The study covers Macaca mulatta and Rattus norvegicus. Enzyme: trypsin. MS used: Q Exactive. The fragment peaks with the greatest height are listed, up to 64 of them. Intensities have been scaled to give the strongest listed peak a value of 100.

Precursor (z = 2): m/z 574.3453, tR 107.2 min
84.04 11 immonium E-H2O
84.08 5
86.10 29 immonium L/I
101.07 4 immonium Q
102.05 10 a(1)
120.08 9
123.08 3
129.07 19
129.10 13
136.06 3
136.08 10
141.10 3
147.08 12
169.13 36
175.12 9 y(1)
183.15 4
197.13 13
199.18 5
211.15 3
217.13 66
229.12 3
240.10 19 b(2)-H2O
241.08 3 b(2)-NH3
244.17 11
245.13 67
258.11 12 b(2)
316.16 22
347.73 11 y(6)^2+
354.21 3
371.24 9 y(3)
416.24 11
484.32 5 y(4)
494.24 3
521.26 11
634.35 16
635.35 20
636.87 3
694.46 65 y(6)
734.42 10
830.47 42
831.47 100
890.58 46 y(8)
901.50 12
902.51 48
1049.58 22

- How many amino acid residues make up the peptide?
  10 amino acid residues.

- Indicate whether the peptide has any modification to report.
  No modifications to list.

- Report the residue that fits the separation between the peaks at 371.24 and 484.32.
  Spacing 113.08 -> leucine or isoleucine (L/I), residue mass 113.08.

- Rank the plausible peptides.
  {"EQPVPLLPVR": "99%"}

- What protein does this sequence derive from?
  Hematopoietic lineage cell-specific protein (HCLS1, F7FS66, Macaca mulatta), residues 398 to 407 (not unique: other genes encoding it, 1).

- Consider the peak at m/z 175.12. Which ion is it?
  It is y(1) at m/z 175.12: the last residue (R), charge 1+.